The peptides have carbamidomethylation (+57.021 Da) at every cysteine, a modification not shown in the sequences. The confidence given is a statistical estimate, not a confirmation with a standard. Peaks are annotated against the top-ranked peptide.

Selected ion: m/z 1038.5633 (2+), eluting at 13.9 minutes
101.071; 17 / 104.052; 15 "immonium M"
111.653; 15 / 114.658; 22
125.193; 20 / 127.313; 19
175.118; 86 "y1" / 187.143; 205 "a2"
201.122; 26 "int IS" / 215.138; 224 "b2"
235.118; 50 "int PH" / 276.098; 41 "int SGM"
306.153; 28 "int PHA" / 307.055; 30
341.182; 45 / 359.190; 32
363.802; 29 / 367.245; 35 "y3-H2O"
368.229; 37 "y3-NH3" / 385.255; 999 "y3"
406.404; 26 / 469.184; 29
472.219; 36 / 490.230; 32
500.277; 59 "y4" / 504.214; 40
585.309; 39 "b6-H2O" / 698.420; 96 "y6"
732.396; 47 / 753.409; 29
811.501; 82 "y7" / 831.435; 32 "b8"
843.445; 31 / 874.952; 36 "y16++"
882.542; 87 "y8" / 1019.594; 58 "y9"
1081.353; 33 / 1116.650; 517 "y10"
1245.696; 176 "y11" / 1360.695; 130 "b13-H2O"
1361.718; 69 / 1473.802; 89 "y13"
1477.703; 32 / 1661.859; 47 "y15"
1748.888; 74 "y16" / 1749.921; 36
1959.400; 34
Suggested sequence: TLISGMIDEPHAIVVDPLR [very strong]
PTMs: none
Calculated monoisotopic mass: 2075.1085 Da
Matched intensity: 82%
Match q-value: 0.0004
Residues whose order the peaks leave open: T1-L2, G5-M6, I7-D8, P17-L18

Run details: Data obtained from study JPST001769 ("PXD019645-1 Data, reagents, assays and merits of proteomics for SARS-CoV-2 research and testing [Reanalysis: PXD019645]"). Protease for the digest: trypsin. Spectra were acquired on Orbitrap Fusion Lumos.